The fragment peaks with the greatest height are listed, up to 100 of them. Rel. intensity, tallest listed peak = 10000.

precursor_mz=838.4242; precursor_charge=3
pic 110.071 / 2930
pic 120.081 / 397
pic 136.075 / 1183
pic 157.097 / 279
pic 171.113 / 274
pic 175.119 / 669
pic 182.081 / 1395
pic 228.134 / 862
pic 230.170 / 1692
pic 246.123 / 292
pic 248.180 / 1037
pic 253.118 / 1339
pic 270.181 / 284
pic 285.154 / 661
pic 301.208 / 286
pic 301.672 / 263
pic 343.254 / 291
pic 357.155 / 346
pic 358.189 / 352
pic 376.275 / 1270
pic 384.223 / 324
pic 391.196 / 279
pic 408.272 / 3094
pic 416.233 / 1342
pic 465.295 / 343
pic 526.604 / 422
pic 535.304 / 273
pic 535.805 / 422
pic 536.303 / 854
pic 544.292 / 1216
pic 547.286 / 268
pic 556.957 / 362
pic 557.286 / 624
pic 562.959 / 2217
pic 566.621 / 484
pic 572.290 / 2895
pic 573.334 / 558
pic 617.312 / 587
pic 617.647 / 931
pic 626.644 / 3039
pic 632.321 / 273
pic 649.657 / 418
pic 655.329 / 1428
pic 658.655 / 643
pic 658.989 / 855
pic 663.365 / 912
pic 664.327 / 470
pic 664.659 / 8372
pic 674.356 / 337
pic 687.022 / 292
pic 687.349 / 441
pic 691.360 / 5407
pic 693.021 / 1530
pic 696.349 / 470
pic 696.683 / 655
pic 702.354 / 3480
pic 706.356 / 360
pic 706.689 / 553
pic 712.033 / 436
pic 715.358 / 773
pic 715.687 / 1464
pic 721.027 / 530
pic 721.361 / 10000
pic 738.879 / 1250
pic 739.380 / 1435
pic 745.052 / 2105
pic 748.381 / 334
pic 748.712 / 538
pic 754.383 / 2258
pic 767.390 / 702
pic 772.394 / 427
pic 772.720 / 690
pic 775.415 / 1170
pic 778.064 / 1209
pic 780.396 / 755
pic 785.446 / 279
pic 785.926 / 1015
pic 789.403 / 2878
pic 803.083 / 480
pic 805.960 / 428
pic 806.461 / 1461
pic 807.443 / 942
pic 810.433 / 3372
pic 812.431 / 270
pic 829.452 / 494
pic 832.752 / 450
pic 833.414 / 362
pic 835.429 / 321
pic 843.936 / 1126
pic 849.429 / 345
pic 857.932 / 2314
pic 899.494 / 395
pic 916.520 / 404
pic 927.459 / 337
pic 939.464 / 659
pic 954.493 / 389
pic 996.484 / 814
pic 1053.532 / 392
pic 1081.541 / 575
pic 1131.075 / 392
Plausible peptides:
1) (tmt)-LK(tmt)DNSEC(cam)GNTHYNLGVAY	almost certain, 99%
PTMs: a TMT 6/10/11-plex tag on the N-terminus, a TMT 6/10/11-plex tag on K2 and carbamidomethylation on C7 | Calculated mass: 2512.2422 Da | Explained intensity: 22% | Species: Oceanidesulfovibrio marinus | Order not fixed by the main ion series: K2-D3, S5-E6, C7-N9, L14-G15
Fragment annotation: imm. H (110.071); imm. Y (136.075); y1 (182.081); intact tag (230.170); y2 (253.118); b1 (343.254); y4-H2O (391.196); b3^2 (408.272); b4^2 (465.295); b6^2 (573.334); b9^2 (738.879); b9^2 isotope (739.380); b10-H2O^2 (780.396); b10^2 (789.403); prec-NH3^3 (832.752); b11^2 (857.932); b12^2 (939.464); b13^2 (996.484); b15^2 (1081.541); b16^2 (1131.075)

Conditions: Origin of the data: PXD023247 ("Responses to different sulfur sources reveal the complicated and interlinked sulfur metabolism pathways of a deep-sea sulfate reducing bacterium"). The sample material stems from Oceanidesulfovibrio marinus. Recorded for this sample: run type: fraction series; strain: CS1; material: cells. Digestion was done with trypsin. Note that the data were acquired on Q Exactive Plus with HCD fragmentation.